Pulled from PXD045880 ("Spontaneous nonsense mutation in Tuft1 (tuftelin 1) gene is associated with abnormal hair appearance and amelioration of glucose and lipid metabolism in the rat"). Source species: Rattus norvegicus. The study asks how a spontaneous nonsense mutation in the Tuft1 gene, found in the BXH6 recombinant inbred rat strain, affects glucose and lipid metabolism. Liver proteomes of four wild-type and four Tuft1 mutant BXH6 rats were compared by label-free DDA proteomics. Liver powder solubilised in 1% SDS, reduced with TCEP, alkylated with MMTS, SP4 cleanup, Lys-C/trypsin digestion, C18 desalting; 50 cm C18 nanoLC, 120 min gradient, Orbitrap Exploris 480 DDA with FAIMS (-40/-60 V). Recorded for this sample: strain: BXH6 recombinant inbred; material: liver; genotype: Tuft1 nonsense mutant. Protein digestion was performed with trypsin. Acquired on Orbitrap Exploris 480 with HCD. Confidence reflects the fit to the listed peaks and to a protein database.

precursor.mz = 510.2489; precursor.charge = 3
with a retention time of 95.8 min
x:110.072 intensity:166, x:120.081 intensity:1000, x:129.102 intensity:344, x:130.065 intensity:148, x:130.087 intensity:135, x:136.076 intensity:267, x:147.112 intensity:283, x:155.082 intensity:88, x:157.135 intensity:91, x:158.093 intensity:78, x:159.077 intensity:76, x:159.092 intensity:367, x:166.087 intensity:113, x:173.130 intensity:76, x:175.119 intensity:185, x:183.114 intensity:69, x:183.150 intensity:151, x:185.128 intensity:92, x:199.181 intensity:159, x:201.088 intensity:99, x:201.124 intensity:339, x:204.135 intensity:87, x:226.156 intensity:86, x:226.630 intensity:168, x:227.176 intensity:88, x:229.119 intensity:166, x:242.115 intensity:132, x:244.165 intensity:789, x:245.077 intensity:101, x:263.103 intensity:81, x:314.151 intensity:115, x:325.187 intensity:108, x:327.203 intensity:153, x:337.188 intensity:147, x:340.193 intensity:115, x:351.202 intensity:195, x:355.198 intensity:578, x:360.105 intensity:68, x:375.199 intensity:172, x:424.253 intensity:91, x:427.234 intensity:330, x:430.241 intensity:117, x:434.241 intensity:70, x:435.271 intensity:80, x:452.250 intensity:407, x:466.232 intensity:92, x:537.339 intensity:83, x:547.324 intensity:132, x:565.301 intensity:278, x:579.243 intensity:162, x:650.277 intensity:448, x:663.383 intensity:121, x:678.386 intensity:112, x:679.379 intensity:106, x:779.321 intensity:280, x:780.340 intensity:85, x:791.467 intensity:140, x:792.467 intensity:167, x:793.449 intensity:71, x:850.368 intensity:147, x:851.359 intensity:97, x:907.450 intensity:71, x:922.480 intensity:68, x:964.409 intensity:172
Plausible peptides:
1. PGSLPLNAEAC(mmts)WPK, 99%
Elemental formula: C68H105N17O19S2 | Theoretical neutral mass: 1527.7214 Da | Share of listed intensity explained: 46% | Cleavages seen: 12 of 13 | Protein match: Hydroxymethylglutaryl-CoA synthase, cytoplasmic (Hmgcs1, P17425) | Position in protein: 2-15 | Species: Rattus norvegicus | Neutral mass: 1527.725 Da | Residues the ladder does not order: P1-G2
Annotation:
147.11 y1
244.17 y2
430.24 y3
579.24 y4
650.28 y5
779.32 y6
850.37 y7
964.41 y8
155.08 b2
242.12 b3
355.20 b4
452.25 b5
679.38 b7
129.10 y1-H2O
130.09 y1-NH3
226.16 y2-H2O
337.19 b4-H2O
434.24 b5-H2O
547.32 b6-H2O
327.20 a4
424.25 a5
325.19 internal PLN
159.09 Imm-W